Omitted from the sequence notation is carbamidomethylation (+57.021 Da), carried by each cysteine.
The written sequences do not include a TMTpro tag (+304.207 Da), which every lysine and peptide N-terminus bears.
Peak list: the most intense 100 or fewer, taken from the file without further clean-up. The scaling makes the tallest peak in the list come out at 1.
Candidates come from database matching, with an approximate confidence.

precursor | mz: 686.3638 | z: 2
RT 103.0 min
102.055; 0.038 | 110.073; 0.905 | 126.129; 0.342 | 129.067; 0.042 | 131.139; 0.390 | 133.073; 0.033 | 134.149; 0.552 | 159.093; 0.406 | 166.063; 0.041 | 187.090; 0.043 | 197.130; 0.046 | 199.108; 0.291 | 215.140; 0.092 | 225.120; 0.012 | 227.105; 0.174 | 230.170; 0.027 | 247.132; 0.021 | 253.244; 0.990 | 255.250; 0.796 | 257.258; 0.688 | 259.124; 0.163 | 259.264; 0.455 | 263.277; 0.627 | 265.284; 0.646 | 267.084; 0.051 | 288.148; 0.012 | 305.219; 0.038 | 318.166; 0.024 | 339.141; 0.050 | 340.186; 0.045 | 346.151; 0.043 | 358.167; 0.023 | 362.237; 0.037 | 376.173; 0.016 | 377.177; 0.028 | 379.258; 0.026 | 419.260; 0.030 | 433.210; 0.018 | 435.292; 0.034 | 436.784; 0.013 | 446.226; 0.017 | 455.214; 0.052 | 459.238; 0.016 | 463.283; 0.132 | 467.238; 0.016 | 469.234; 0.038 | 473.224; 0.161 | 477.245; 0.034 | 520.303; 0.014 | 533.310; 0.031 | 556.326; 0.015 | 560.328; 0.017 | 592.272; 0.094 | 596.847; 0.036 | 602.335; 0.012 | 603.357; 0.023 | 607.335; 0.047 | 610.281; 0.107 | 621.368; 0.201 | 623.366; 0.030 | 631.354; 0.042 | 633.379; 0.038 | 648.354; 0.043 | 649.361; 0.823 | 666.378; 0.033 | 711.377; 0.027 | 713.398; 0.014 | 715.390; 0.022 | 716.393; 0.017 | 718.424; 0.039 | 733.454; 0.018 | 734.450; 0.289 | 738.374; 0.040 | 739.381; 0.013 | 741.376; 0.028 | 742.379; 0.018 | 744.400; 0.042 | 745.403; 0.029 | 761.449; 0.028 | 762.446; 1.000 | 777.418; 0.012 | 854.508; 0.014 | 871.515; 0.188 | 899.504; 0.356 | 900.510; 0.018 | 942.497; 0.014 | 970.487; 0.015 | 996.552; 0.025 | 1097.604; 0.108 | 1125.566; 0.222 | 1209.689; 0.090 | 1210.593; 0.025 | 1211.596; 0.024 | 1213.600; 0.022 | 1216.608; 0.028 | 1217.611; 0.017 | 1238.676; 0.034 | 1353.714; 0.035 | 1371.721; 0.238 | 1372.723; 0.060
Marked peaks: 247.132: y2 +ID; 376.173: y3 +E; 473.224: y4 +P; 610.281: y5 +H; 362.237: b1 +G; 463.283: b2 +T; 649.361: b3 +W; 762.446: b4 +I; 899.504: b5 +H; 996.552: b6 +P; 1238.676: b8 +EI; 455.214: y4-H2O; 592.272: y5-H2O; 446.226: y7-H2O^2; 631.354: b3-H2O; 435.292: a2; 621.368: a3; 734.450: a4; 871.515: a5; 1371.721: precursor; 340.186: internal-PEI; 477.245: internal-IHPE; 102.055: immonium E; 110.073: immonium H; 159.093: immonium W; 126.129: reporter ion; 131.139: reporter ion; 134.149: reporter ion; 900.510: b5 isotope; 1372.723: precursor isotope
Best match: GTWIHPEID - 0.99
Mods: only the fixed ones; Calculated monoisotopic mass: 1370.7155 Da; Cleavage: one end was not made by the enzyme

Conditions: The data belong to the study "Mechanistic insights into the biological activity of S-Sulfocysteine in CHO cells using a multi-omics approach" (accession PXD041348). Sample source (organism): Cricetulus griseus. Experimental condition: run type: fraction series; strain: CHO-K1 GS; material: cells; extract: tryptic peptides, high pH reversed-phase fraction; fraction: fraction 2. The digestion used trypsin. The instrument in this experiment was timsTOF Pro.